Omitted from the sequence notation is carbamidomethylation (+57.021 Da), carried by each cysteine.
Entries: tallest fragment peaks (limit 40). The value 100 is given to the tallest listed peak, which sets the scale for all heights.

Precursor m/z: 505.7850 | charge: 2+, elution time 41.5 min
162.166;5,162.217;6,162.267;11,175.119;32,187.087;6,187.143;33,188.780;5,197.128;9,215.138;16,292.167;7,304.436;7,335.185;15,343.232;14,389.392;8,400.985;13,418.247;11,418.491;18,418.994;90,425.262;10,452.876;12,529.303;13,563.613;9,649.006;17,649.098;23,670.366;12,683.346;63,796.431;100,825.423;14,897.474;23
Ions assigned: 175.119 is y1, 425.262 is y3, 683.346 is y5, 796.431 is y6, 897.474 is y7, 215.138 is b2, 197.128 is b2-18, 187.143 is a2
Candidates:
1. LTLEELHR 99%
Elemental formula: C44H75N13O14
Monoisotopic mass: 1009.5556 Da
Precursor mass error: -0.2 ppm
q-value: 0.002
Protein: Sodium/potassium-transporting ATPase subunit alpha (atp1a1b, A0A6P6KQ07)
Stretches of unproven order: L6-H7

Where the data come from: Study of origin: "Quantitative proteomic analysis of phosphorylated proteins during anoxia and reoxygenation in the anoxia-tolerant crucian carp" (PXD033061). Organism(s): Carassius carassius. Experimental condition: material: brain; extract: phosphopeptides (TiO2 enrichment). Digestion of the proteins employed trypsin. The instrument was Q Exactive.